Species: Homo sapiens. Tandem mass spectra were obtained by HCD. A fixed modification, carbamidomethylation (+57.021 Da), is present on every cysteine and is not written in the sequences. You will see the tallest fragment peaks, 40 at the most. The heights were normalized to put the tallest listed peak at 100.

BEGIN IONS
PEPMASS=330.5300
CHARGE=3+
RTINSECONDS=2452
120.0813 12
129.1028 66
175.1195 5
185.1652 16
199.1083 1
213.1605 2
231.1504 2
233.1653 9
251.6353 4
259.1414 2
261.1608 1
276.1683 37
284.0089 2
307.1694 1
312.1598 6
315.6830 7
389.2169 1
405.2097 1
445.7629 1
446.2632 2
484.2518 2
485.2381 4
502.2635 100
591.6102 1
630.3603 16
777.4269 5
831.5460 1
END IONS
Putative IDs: {"VLFKPETR": 0.90}
PTMs: none; Calculated monoisotopic mass: 988.5706 Da; Error: -2.4 ppm; Share of listed intensity explained: 74%; From protein: Photoreceptor-specific nuclear receptor (NR2E3, Q9Y5X4); Residues the ladder does not order: none
Marked peaks: 120.0813 (imm. F); 175.1195 (y1); 185.1652 (a2); 213.1605 (b2); 233.1653 (internal LF-CO); 251.6353 (y4(2+)); 259.1414 (y2-NH3); 261.1608 (internal LF); 276.1683 (y2); 307.1694 (y5-NH3(2+)); 315.6830 (y5(2+)); 389.2169 (y6(2+)); 405.2097 (y3); 445.7629 (y7(2+)); 484.2518 (y4-H2O); 485.2381 (y4-NH3); 502.2635 (y4); 630.3603 (y5); 777.4269 (y6)